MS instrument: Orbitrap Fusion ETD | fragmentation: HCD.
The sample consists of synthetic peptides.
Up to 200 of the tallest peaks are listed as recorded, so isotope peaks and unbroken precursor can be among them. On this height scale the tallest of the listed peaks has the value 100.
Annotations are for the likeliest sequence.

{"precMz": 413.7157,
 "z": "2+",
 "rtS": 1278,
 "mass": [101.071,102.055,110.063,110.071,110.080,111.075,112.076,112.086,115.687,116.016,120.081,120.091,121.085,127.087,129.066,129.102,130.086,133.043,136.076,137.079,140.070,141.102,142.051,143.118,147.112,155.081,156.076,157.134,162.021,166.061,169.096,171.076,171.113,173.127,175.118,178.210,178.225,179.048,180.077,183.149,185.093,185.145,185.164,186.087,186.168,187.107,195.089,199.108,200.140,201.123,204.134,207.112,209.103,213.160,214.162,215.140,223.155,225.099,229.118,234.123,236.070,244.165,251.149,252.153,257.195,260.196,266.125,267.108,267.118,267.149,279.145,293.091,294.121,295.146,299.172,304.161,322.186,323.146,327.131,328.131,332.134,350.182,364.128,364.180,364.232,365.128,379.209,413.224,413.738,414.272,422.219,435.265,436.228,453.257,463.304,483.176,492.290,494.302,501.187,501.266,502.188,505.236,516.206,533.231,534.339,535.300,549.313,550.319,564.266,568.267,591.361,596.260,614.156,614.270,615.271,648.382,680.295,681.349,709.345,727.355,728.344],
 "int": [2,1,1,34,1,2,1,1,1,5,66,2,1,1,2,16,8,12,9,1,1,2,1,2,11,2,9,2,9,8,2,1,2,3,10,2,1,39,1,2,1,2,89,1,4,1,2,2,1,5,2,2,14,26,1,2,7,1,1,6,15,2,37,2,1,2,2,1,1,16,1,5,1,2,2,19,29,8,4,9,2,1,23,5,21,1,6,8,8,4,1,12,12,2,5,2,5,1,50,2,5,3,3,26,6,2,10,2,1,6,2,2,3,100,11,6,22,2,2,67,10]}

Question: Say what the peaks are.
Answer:
mz,ion
179.048,y1 +C(cam)
236.070,y2 +G
293.091,y3 +G
364.128,y4 +A
501.187,y5 +H
614.270,y6 +I
727.355,y7 +L
364.180,y7^2
213.160,b2 +VL
463.304,b4 +IH
534.339,b5 +A
591.361,b6 +G
648.382,b7 +G
185.164,a2
101.071,internal AG-CO
129.066,internal AG
186.087,internal AGG
209.103,internal HA
223.155,internal IH-CO
251.149,internal IH
266.125,internal HAG
322.186,internal IHA
323.146,internal HAGG
364.232,internal LIH
379.209,internal IHAG
435.265,internal LIHA
110.071,imm H
133.043,imm C(cam)
111.075,imm H M+1
186.168,a2 M+1
214.162,b2 M+1
252.153,internal IH M+1
365.128,y4 M+1
502.188,y5 M+1
615.271,y6 M+1

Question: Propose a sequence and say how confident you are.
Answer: VLIHAGGC(cam) [0.99]

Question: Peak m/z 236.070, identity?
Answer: You are looking at y2 at m/z 236.070, which corresponds to the last 2 residues (GC), charge 1+.

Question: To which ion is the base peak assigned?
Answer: m/z 614.270 is assigned as y6, that is, the last 6 residues (IHAGGC), charge 1+.